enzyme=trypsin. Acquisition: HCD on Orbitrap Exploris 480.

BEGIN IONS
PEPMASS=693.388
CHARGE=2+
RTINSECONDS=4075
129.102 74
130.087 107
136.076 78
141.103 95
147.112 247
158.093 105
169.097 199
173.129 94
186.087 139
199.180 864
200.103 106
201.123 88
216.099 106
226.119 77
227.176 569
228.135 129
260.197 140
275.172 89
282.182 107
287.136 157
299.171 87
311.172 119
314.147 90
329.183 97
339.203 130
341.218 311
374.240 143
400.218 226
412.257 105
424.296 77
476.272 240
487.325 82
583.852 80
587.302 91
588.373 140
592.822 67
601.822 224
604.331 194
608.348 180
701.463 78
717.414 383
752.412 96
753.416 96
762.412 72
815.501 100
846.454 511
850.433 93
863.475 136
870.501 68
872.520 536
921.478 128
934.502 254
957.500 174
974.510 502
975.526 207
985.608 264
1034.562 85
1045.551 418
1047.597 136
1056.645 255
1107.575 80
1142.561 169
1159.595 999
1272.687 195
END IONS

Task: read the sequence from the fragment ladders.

Given a precursor m/z of 693.388 and a charge of 2+, the neutral mass equals 1384.761 Da.

Here is the y series, read from the C-terminus and starting from water plus a proton (19.018):
y1 147.112: +128.094 = K
y2 260.197: +113.085 = L/I
y4 476.272: +216.075 = a mass that would fit D + T, or E + S
y5 604.331: +128.059 = Q
y6 717.414: +113.083 = L/I
y7 846.454: +129.040 = E
y8 974.510: +128.056 = Q
y9 1045.551: +71.041 = A
y10 1159.595: +114.044 = N
y11 1272.687: +113.092 = L/I
MH+ minus the last y ion: 113.08 = L/I

The b ladder begins at 1.007 (a proton) and is read from the N-terminus:
b2 227.176: +226.169 = a gap consistent with L/I + L/I
b3 341.218: +114.042 = N
b4 412.257: +71.039 = A

Together the steps give LLNAQELQ(216.075 Da)LK, with each open stretch written as its mass. Each L may be isoleucine.

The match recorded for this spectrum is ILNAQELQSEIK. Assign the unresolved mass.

216.075 = SE (calculated 216.075)
Peptide mass: 1384.756 Da (calculated).

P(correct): 0.99
Assignments:
mz,ion
147.112,y(1)+
260.197,y(2)+
476.272,y(4)+
604.331,y(5)+
717.414,y(6)+
846.454,y(7)+
974.510,y(8)+
1045.551,y(9)+
1159.595,y(10)+
1272.687,y(11)+
227.176,b(2)+
341.218,b(3)+
412.257,b(4)+
129.102,y(1)-H2O+
130.087,y(1)-NH3+
587.302,y(5)-NH3+
1142.561,y(10)-NH3+
199.180,a(2)+
158.093,internal NA-CO
186.087,internal NA
200.103,internal AQ
216.099,internal QS
228.135,internal LN
299.171,internal LNA
314.147,internal NAQ
Likely co-fragmented peptide: LSQALGNITIVQK (2+), giving b(2)+ 201.123, y(2)+ 275.172, b(3)+ 329.183, y(3)+ 374.240, b(4)+ 400.218, y(4)+ 487.325, y(5)+ 588.373, y(7)+ 815.501, y(8)+ 872.520, y(9)+ 985.608, y(10)+ 1056.645